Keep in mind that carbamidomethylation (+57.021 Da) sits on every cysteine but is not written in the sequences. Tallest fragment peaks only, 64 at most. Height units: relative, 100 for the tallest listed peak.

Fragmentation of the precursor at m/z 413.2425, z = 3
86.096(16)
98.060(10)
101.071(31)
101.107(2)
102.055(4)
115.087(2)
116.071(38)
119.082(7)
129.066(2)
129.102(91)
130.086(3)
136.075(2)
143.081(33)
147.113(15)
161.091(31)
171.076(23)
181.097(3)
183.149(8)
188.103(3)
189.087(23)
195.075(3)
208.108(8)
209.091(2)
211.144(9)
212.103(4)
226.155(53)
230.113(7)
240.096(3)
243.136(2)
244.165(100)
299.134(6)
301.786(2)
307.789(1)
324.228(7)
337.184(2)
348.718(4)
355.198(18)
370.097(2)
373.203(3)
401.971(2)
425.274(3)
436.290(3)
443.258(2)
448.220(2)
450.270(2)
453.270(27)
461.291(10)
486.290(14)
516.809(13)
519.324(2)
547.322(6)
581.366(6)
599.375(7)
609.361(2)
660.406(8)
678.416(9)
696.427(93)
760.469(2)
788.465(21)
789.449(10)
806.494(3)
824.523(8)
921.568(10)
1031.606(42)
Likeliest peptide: STQPKPLLEPK (99%)
Theoretical neutral mass: 1236.7078 Da
Error: -1.7 ppm
Cleavages seen: 9 of 10
From protein: Branched-chain-amino-acid aminotransferase (SMACR_03391, A0A8S8ZV85)
Taxon: Sordaria macrospora
Precursor neutral mass: 1236.706 Da
Matched peaks: 147.113 = y1, 244.165 = y2, 373.203 = y3, 486.290 = y4, 599.375 = y5, 696.427 = y6, 348.718 = y6^2+, 824.523 = y7, 921.568 = y8, 461.291 = y8^2+, 189.087 = b2, 129.102 = y1-H2O, 130.086 = y1-NH3, 226.155 = y2-H2O, 355.198 = y3-H2O, 581.366 = y5-H2O, 678.416 = y6-H2O, 516.809 = y9-NH3^2+, 171.076 = b2-H2O, 299.134 = b3-H2O, 161.091 = a2, 183.149 = int PL-CO, 211.144 = int PL, 212.103 = int TQ-H2O, 230.113 = int TQ, 243.136 = int LE, 324.228 = int PLL, 436.290 = int PKPL, 453.270 = int PLLE, 86.096 = imm. L/I, 101.071 = imm. Q, 101.107 = imm. K, 102.055 = imm. E

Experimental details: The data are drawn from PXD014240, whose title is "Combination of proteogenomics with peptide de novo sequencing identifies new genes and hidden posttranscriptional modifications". Sampled organism(s): Sordaria macrospora. Experimental condition: strain: R19027 (wild type); genotype: wild type; genome: PRJNA391581; material: mycelium; time: 7 days; medium: BMM liquid medium; method: trypsin digestion, pH 8. Enzyme: trypsin.